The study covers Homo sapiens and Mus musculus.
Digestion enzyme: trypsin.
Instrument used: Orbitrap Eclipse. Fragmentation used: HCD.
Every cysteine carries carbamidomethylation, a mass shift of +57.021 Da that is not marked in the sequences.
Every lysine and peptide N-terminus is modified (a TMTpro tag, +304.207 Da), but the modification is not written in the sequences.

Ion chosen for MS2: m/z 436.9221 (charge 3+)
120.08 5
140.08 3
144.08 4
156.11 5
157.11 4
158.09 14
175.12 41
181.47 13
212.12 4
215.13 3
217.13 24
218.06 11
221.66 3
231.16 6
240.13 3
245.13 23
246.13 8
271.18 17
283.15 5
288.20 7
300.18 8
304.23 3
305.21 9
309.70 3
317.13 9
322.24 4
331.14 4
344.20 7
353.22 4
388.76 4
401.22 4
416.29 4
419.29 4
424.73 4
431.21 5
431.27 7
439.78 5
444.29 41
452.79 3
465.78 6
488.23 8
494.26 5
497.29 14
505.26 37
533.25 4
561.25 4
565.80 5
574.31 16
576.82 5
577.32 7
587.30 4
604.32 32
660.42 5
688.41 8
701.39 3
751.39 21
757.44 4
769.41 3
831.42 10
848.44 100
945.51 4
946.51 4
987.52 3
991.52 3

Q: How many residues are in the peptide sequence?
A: Length: 8 residues.

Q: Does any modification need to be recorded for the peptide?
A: None to report.

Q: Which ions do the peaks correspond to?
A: 175.12 y1, 288.20 y2, 505.26 y4, 604.32 y5, 751.39 y6, 848.44 y7, 424.73 y7++, 231.16 b1++, 353.22 b3++, 431.27 b5++, 157.11 y1-H2O, 158.09 y1-NH3, 271.18 y2-NH3, 431.21 y3-NH3, 488.23 y4-NH3, 587.30 y5-NH3, 831.42 y7-NH3, 688.41 b3-NH3, 217.13 int PF-CO, 218.06 int GC, 245.13 int PF, 317.13 int VGC, 331.14 int GCL, 344.20 int PFV, 401.22 int PFVG, 561.25 int PFVGC, 120.08 F immonium, 305.21 cleaved tag

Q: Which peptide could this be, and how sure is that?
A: RPFVGCLR [0.99]

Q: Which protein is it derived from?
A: Contactin-associated protein 1 (CNTNAP1, P78357, Homo sapiens), residues 925 to 932; number of other genes with the same peptide: 1.

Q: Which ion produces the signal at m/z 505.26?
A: m/z 505.26: y4, the last 4 residues (GCLR), charge 1+.

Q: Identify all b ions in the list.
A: b1, b3 and b5.